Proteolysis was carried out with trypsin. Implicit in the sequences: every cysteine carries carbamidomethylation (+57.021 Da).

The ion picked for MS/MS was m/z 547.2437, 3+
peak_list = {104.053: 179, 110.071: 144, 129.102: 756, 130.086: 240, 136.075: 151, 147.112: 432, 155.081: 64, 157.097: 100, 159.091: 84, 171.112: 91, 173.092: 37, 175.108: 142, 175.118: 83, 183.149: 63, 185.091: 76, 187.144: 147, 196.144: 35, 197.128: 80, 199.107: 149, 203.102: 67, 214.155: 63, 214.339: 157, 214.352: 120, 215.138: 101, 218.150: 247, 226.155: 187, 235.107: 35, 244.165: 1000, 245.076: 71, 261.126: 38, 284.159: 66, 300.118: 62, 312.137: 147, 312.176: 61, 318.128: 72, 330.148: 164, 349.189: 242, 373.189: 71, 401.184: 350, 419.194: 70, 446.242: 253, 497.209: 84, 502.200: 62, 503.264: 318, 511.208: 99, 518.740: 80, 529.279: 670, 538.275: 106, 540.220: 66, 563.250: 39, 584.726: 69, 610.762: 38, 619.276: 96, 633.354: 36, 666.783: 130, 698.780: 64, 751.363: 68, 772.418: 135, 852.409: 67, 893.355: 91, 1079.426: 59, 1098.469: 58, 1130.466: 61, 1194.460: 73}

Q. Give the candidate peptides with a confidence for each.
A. TTDWHENHM[+15.9949]LDPK
How sure: 0.99

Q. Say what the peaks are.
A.
* 104.053 = imm(M)
* 110.071 = imm(H)
* 129.102 = y1-H2O
* 130.086 = y1-NH3
* 147.112 = y1
* 159.091 = imm(W)
* 175.108 = a2
* 185.091 = b2-H2O
* 203.102 = b2
* 226.155 = y2-H2O
* 244.165 = y2
* 300.118 = b3-H2O
* 318.128 = b3
* 502.200 = b8-H2O(2+)
* 511.208 = b8(2+)
* 540.220 = int(TDWH)
* 584.726 = b9(2+)
* 698.780 = b11(2+)

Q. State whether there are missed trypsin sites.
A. Zero missed sites.